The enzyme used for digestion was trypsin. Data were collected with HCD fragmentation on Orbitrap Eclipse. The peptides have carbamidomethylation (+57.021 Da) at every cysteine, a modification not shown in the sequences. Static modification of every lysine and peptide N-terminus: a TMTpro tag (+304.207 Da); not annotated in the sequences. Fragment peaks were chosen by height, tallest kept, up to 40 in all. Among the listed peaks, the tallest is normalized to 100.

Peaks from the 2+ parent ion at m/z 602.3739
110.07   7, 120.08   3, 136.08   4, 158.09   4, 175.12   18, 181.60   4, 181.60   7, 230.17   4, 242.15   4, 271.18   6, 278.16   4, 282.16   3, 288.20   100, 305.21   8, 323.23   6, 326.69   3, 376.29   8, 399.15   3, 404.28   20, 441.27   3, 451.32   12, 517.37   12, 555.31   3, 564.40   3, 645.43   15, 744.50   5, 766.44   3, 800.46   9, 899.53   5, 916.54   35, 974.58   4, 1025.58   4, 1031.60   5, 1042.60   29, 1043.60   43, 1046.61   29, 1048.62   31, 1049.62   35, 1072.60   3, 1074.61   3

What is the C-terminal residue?
Residue: arginine (R).

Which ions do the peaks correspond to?
y1-NH3: 158.09
y1: 175.12
int(LQ): 242.15
y2-NH3: 271.18
y2: 288.20
whole tag: 305.21
a1: 376.29
b1: 404.28
b2: 517.37
b3: 645.43
b4: 744.50
y7: 800.46
b6: 916.54

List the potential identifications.
VLQVGDLR
Reliability: good

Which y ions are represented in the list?
y1, y2 and y7.